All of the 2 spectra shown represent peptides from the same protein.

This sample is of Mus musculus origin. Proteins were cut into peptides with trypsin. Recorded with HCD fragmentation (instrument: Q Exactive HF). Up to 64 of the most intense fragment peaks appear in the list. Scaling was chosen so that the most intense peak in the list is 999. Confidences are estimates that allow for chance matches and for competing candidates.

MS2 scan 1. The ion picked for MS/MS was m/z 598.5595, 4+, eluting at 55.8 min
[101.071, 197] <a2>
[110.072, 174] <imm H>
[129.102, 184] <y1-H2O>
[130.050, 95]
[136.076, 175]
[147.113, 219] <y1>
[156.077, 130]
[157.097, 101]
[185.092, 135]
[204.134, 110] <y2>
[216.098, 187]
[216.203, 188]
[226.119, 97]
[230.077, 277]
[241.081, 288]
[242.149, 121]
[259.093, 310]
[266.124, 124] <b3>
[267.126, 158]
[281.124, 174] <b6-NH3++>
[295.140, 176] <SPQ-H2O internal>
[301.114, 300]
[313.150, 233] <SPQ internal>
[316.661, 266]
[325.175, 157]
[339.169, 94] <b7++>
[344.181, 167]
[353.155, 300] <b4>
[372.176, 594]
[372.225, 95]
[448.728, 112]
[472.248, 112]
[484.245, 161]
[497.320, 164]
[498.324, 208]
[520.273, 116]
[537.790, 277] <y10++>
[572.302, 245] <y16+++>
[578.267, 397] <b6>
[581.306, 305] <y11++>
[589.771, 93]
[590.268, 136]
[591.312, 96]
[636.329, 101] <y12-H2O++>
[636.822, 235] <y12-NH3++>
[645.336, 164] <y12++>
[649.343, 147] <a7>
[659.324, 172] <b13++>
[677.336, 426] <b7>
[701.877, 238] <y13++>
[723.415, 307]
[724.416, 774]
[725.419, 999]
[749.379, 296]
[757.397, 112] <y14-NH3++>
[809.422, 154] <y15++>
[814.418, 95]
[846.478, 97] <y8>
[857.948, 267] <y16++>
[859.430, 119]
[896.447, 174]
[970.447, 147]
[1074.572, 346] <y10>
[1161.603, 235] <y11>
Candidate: GAHSPQVPSQLQSPMTSRLNAGK, 0.99

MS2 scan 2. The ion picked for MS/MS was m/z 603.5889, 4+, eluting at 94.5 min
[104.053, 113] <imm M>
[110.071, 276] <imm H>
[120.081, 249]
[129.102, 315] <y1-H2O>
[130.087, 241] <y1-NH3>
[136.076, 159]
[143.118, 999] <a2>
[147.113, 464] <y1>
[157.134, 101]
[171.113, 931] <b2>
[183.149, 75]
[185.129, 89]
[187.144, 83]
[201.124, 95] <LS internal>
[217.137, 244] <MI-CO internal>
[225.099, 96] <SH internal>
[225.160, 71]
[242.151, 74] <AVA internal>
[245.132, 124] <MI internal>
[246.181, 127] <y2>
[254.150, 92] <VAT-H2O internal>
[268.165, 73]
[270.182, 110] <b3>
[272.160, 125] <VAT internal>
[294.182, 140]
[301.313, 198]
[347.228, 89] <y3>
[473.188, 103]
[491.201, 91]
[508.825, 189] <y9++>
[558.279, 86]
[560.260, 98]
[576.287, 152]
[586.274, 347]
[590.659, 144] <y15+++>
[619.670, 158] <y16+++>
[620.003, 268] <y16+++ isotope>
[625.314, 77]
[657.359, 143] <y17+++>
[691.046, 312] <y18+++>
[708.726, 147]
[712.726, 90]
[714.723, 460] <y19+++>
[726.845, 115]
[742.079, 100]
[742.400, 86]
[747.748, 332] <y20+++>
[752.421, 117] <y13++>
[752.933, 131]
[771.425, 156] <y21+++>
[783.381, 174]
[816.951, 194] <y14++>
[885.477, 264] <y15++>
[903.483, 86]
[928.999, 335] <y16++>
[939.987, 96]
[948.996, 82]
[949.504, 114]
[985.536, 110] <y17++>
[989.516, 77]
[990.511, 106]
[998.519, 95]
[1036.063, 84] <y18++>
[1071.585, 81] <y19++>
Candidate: VAVATLSHEQMIDLLRTSVTVK, 0.99

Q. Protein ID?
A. Signal-induced proliferation-associated 1-like protein 1 (Sipa1l1, Q8C0T5).